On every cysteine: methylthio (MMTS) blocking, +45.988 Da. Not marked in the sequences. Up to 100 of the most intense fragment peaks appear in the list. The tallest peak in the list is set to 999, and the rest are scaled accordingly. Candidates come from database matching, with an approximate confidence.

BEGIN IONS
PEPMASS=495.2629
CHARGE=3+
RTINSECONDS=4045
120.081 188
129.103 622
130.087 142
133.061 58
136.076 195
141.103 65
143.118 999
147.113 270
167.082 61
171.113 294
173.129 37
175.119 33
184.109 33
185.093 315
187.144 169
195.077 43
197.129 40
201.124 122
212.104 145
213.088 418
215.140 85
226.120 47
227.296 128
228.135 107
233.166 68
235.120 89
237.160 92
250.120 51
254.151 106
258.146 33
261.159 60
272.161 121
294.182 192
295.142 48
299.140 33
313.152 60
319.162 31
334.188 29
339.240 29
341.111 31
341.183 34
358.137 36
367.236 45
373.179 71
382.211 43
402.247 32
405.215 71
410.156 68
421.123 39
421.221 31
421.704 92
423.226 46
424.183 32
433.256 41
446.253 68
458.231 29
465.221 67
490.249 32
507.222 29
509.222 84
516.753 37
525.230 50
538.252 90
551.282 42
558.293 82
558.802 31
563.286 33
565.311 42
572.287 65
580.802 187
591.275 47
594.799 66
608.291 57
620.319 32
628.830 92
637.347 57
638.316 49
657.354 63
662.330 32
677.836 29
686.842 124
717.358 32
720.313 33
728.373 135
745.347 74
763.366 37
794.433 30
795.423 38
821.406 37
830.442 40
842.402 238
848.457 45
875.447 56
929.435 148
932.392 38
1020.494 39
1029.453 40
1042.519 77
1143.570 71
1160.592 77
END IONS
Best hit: AVGLTLSPHVVCNK (confidence 99%)
Monoisotopic mass: 1482.7687 Da
Backbone bonds with an ion: 12 of 13
Source protein: rRNA biogenesis protein RRP5 (RRP5, F4J8K6)
Neutral mass: 1482.767 Da
Order not shown by the fragments: A1-V2
Peak annotations: 129.103: y1-H2O, 130.087: y1-NH3, 143.118: a2, 147.113: y1, 171.113: b2, 228.135: b3, 254.151: int. GLT-H2O, 261.159: y2, 272.161: int. GLT, 334.188: int. PHV, 373.179: y6 2+, 410.156: y3, 421.221: int. SPHV, 421.704: y7 2+, 433.256: int. PHVV, 465.221: y8 2+, 509.222: y4, 563.286: y10-H2O 2+, 572.287: y10 2+, 608.291: y5, 620.319: y11-NH3 2+, 628.830: y11 2+, 745.347: y6, 842.402: y7, 929.435: y8, 1042.519: y9, 1143.570: y10

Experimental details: The sample material stems from Arabidopsis thaliana. The study tests whether the nine ATG8 isoforms of Arabidopsis thaliana have specialised functions, using a nonuple atg8 mutant complemented with single isoforms. Proximity labelling proteomics (TurboID fused to ATG8A or ATG8H, with TurboID alone as control) in seedlings under nitrogen starvation or control medium identifies isoform-specific interactors. Recorded for this sample: strain: Col-0; material: seedlings, 7-day-old; extract: streptavidin pull-down of biotinylated proteins, on-bead trypsin digest. Proteins were proteolysed with trypsin. These are HCD spectra acquired on Orbitrap Exploris 480.